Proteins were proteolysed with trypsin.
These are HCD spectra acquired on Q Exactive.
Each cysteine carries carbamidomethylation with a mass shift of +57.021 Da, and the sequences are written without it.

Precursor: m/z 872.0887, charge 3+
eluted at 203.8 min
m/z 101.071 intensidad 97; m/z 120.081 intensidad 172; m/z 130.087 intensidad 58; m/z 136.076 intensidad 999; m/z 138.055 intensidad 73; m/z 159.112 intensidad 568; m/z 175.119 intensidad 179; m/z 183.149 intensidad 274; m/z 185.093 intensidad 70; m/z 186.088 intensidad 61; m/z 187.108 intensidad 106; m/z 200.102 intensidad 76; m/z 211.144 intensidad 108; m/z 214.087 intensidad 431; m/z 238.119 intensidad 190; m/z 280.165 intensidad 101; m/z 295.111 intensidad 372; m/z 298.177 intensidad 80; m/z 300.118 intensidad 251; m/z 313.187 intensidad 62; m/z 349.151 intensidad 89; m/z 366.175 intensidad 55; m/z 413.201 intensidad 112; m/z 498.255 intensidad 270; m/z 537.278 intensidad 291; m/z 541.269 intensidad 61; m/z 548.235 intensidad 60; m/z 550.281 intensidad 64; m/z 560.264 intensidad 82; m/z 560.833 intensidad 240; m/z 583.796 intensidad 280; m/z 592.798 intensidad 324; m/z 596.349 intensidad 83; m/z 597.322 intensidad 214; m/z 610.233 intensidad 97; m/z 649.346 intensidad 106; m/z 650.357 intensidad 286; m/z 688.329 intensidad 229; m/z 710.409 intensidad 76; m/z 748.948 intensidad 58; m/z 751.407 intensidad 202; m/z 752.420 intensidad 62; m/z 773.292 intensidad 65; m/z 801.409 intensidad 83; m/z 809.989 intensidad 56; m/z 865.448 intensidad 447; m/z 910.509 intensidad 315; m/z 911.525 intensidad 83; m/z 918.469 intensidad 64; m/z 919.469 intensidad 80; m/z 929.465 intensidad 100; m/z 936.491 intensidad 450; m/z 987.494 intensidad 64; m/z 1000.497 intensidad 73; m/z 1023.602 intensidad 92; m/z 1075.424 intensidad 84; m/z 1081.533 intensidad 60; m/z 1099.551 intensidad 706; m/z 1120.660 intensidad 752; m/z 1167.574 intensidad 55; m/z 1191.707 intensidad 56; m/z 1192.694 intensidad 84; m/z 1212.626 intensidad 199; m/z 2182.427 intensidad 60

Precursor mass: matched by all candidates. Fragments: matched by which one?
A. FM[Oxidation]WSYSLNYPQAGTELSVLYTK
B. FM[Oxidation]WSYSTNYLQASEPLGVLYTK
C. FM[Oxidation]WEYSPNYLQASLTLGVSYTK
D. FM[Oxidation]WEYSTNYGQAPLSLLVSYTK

D fits best. b and y ions matched in the spectrum: 2 for A, 1 for B, 5 for C and 13 for D.

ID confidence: confident, 99%
Peaks accounted for: 101.071: imm. Q | 120.081: imm. F | 130.087: y1-NH3 | 136.076: imm. Y | 280.165: internal PLS-H2O | 295.111: b2 | 298.177: internal PLS | 349.151: internal YGQ | 498.255: y4 | 560.833: y10²⁺ | 596.349: y11²⁺ | 597.322: y5 | 610.233: b4 | 710.409: y6 | 773.292: b5 | 910.509: y8 | 1023.602: y9 | 1075.424: b8 | 1120.660: y10 | 1191.707: y11